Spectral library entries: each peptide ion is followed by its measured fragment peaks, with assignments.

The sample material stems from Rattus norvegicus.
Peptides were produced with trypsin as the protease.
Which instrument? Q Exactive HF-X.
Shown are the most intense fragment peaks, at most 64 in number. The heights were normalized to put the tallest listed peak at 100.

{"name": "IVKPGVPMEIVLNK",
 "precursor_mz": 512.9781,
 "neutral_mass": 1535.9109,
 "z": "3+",
 "mz": [201.110,201.120,213.160,214.600,215.140,226.120,226.150,228.130,229.100,243.140,244.130,254.150,255.150,261.090,261.160,262.160,265.190,283.700,296.690,324.190,327.200,332.230,337.220,342.200,346.230,353.220,354.250,358.140,367.230,374.170,374.240,380.230,382.240,383.250,410.240,443.240,451.300,453.320,471.230,472.270,473.310,479.300,481.320,491.300,507.290,509.310,570.290,586.390,592.380,594.400,598.840,610.330,611.280,632.410,662.880,683.380,697.430,715.430,739.380,846.470,852.460,943.520,951.540,1196.660],
 "intensity": [48,8,39,18,14,30,27,9,35,18,27,72,10,17,100,10,8,15,11,13,11,36,31,24,19,9,25,60,8,21,84,13,95,11,15,11,15,18,42,48,69,10,12,10,11,46,28,50,41,60,7,12,8,8,13,8,13,78,20,49,7,44,15,14],
 "ion": ["","","b2","","","","","","PM internal","","y2-NH3","PGV internal","","ME internal","y2","","","","","EIV-H2O internal","","","b7-H2O++","EIV internal","b7++","","","","","","y3","","","","","","","","PMEI internal","y8++","y4","","","","","","","y5","","b6","y11++","","","","y12++","PMEIVL internal","y6-H2O","y6","","y7","","y8","b9","y11"]}
Estimated probability: 99%

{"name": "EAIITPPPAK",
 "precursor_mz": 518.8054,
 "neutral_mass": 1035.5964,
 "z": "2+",
 "mz": [201.070,201.090,201.120,213.590,215.140,216.100,221.080,223.060,225.040,227.170,239.090,254.150,255.160,268.160,272.170,278.150,281.050,284.160,296.160,296.670,299.060,302.140,304.160,310.210,314.170,315.200,326.970,327.500,344.980,348.170,359.030,363.200,381.210,394.240,405.190,409.240,412.250,413.260,415.040,491.300,497.280,501.230,509.310,566.330,582.250,584.430,610.360,612.350,675.280,705.430,723.440,724.430,796.380,836.510],
 "intensity": [3,35,4,10,13,4,3,4,4,3,7,4,4,9,4,3,15,8,9,3,100,2,3,2,12,16,3,2,22,3,14,2,7,6,4,4,51,8,18,6,3,3,93,3,3,3,45,3,2,3,10,4,3,4],
 "ion": ["","b2","y2-NH3","","IT internal","","","","","","","","y5++","","","","","","b3-H2O","","","","","","b3","y3","","","","","","PPPA internal","","","","b4-H2O","y4","","","","","","y5","","","","y6","","","y7-H2O","y7","","","y8"]}
Estimated probability: 99%

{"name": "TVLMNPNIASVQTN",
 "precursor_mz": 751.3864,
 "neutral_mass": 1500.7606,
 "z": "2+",
 "mz": [200.140,201.120,212.100,213.090,216.100,217.080,217.140,218.150,225.100,228.130,230.110,234.110,240.130,242.150,243.110,244.170,245.130,246.090,281.120,288.120,297.190,314.210,315.170,325.190,326.150,327.130,331.230,344.160,345.140,357.120,359.180,362.170,386.200,396.230,439.230,445.250,472.250,483.260,487.250,493.270,510.270,514.280,530.250,542.270,559.290,564.310,570.280,582.330,597.300,601.300,641.300,674.340,678.380,710.370,770.380,837.410,883.470,887.520,894.440,895.430,908.450,998.550,1007.520,1023.520],
 "intensity": [9,100,59,11,15,32,15,9,11,22,16,75,12,10,10,23,20,12,10,9,12,64,17,35,10,32,11,45,12,12,15,20,8,25,11,12,11,15,9,10,12,8,9,9,18,12,13,9,9,10,9,8,10,12,16,10,10,12,31,10,9,9,12,8],
 "ion": ["","b2","","","y2-H2O","y2-NH3","","","","","","y2","","","","","","","","","","b3","","PNI internal","","","","y3-H2O","y3-NH3","","","y3","","","NPNI internal","b4","","PNIAS internal","","","","","y5-H2O","b5-NH3","b5","","","PNIASV internal","","y6-H2O","","","","","b7","","b8","","","","","","","b10-H2O"]}
Estimated probability: 99%

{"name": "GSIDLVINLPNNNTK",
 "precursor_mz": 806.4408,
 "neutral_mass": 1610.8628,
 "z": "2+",
 "mz": [201.120,204.130,205.140,213.090,213.160,228.130,229.120,230.120,240.130,258.140,261.160,262.160,286.140,297.180,312.160,317.220,328.190,342.200,343.160,355.160,362.200,366.180,373.170,376.190,377.190,403.240,427.220,440.190,440.250,454.230,458.260,462.280,464.290,465.290,468.250,472.240,476.250,480.220,486.260,489.270,490.270,540.310,557.330,567.310,575.360,578.370,585.320,586.370,590.290,603.360,669.330,670.310,687.340,691.460,800.430,888.510,914.470,944.520,1001.600,1010.530,1027.550,1126.630,1186.680,1300.720],
 "intensity": [23,25,6,11,6,7,62,17,14,9,11,5,6,5,7,37,9,91,7,20,6,7,27,6,9,6,12,7,7,12,6,7,24,38,13,8,8,6,15,28,48,7,8,9,5,13,9,12,6,9,8,22,100,9,20,17,27,8,12,7,48,18,10,17],
 "ion": ["","","","","","","","","b3-H2O","b3","","","","","","","","IDL internal","","b4-H2O","y3","","b4","","","","","PNNN internal","","","a5","","","","b5-H2O","","y4","","b5","","","","a6","b6-H2O","","","b6","","y5","","y6-H2O","y6-NH3","y6","","y7","","y8","","","y9-NH3","y9","y10","",""]}
Estimated probability: 99%

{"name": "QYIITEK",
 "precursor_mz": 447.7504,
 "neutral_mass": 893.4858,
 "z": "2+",
 "mz": [200.140,201.120,202.090,203.100,213.090,214.210,214.410,214.430,215.140,219.110,222.120,223.060,223.160,225.040,226.040,227.040,227.180,231.100,240.140,246.120,247.110,249.160,251.150,258.140,261.090,264.140,274.120,275.100,276.160,277.160,278.110,288.200,292.130,326.170,328.220,333.180,342.020,343.020,359.030,359.190,360.190,361.030,377.200,378.210,387.200,388.190,438.740,439.250,454.260,456.260,472.280,490.290,500.280,520.260,583.320,601.340,603.370,612.350,645.360,676.350,730.390,739.400,758.450,766.430],
 "intensity": [5,6,10,10,4,5,5,6,5,15,4,4,10,8,4,5,11,12,14,43,60,4,4,41,4,20,63,4,27,6,7,5,6,7,5,5,4,9,19,7,9,69,100,13,49,11,45,16,4,23,13,73,19,13,22,5,46,12,7,5,5,5,5,5],
 "ion": ["","","","","","","","","IT internal","","","","","","","","","TE internal","","","","","","y2-H2O","","","b2-H2O","b2-NH3","y2","","","","b2","","","","","","","y3-H2O","","","y3","","b3-H2O","b3-NH3","precursor-H2O++","","","","y4-H2O","y4","b4-H2O","","","b5-H2O","y5","","","","b6-H2O","","","y6"]}
Estimated probability: 98%